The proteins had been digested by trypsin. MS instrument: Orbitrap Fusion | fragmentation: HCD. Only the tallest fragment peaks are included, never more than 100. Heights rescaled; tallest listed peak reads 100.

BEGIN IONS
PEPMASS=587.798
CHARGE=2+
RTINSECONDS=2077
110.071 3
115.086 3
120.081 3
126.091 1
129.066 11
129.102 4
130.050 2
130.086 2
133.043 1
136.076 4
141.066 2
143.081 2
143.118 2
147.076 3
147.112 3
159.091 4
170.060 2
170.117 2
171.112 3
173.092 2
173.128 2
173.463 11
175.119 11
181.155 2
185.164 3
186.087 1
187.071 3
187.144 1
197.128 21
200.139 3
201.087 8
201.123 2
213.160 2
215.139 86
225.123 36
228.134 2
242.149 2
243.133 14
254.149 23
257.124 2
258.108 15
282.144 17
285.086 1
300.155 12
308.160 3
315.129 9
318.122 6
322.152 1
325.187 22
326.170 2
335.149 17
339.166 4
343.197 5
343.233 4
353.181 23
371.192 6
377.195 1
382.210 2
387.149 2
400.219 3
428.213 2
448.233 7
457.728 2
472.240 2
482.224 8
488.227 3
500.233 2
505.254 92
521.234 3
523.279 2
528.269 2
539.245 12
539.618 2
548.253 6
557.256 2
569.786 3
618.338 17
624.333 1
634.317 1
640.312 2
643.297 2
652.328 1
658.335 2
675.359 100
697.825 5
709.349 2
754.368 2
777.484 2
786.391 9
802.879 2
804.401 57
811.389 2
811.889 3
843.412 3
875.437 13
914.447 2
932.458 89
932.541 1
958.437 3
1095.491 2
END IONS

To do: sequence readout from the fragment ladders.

Precursor at m/z 587.798 and 2+, hence neutral mass 1173.581 Da.

For the y series, read from the C-terminus and start from water plus a proton (19.018):
y1 175.119: +156.101 = R
y2 335.149: +160.030 = C(+57.02)
y3 448.233: +113.084 = L/I
y4 505.254: +57.021 = G
y5 618.338: +113.084 = L/I
y6 675.359: +57.021 = G
y7 804.401: +129.042 = E
y8 875.437: +71.036 = A
y9 932.458: +57.021 = G
Remaining mass between the last y ion and MH+: 242.13 = a gap that fits E + L/I, or K + N (order open)

Beginning at a proton (1.007), read the b ions from the N-terminus:
b2 243.133: +242.126 = a gap that fits E + L/I, or K + N (order open)
b3 300.155: +57.022 = G
b4 371.192: +71.037 = A
b5 500.233: +129.041 = E
b6 557.256: +57.023 = G

These singly charged ions give only part of the sequence: (242.126 Da)GAEGLGLC(+57.02)R. I and L are not distinguished.

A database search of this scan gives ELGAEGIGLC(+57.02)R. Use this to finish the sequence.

- EL: calculated 242.127, observed 242.126
Peptide mass: 1173.581 Da (calculated).

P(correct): 0.99
Marked peaks:
129.066 → GA internal
133.043 → C(cam) immonium
143.118 → LG-CO internal
171.112 → LG internal
173.092 → AE-CO internal
175.119 → y1
187.071 → EG internal
201.087 → AE internal
215.139 → a2
225.123 → b2-H2O
228.134 → GIG internal
242.149 → LGA internal
243.133 → b2
258.108 → GAE internal
282.144 → b3-H2O
300.155 → b3
315.129 → GAEG internal
318.122 → y2-NH3
335.149 → y2
343.197 → a4
353.181 → b4-H2O
371.192 → b4
448.233 → y3
457.728 → y9-H2O++
472.240 → a5
482.224 → b5-H2O
488.227 → y4-NH3
500.233 → b5
505.254 → y4
523.279 → y10++
539.245 → b6-H2O
557.256 → b6
618.338 → y5
652.328 → b7-H2O
658.335 → y6-NH3
675.359 → y6
709.349 → b8-H2O
786.391 → y7-H2O
804.401 → y7
875.437 → y8
914.447 → y9-H2O
932.458 → y9
Likely interfering peptide: AANLDAIHDTVHEMAR [z=3] - b2 143.081, b3 257.124, y3 377.195, y5 643.297, y7 843.412, y8 958.437, y9 1095.491